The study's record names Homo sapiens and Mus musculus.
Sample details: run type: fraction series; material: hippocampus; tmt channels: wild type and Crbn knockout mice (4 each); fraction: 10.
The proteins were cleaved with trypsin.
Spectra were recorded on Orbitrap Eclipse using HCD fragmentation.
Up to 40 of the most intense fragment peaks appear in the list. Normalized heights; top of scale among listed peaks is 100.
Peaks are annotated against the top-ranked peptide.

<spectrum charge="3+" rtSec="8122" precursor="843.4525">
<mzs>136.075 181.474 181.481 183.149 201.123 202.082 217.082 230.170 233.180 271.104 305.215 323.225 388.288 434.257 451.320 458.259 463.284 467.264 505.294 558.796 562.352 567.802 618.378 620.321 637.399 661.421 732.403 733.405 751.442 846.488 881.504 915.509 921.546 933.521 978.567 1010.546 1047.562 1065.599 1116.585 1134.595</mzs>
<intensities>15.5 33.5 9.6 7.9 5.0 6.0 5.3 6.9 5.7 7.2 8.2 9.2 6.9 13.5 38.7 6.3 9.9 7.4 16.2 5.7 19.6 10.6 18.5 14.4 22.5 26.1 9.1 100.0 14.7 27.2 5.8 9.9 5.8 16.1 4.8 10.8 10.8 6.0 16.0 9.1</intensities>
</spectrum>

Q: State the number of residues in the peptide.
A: 18 residues.

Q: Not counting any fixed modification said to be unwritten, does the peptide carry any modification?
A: Yes. Mods: a TMTpro tag on the N-terminus and a TMTpro tag on K18.

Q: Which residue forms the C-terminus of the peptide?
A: Lysine (K)

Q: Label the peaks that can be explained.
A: 451.320 is y1+, 637.399 is y2+, 751.442 is y3+, 921.546 is y5+, 978.567 is y6+, 1065.599 is y7+, 434.257 is b1+, 505.294 is b2+, 618.378 is b3+, 733.405 is b4+, 846.488 is b5+, 933.521 is b6+, 1047.562 is b7+, 1134.595 is b8+, 915.509 is b6-H2O+, 1116.585 is b8-H2O+, 201.123 is IS internal, 202.082 is SN internal, 217.082 is SE internal, 305.215 is tag ion

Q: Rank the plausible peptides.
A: [TMTpro]-EALDISNSISESGGLNWK[TMTpro] (confident)

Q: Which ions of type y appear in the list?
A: y1, y2, y3, y5, y6 and y7.

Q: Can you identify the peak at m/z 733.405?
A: The ion b4+ gives the peak at m/z 733.405; it corresponds to the first 4 residues (EALD), charge 1+.

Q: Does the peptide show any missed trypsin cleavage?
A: Missed sites: 0.

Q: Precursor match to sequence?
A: Against the calculated m/z of 843.4545, the error is -2.3 ppm.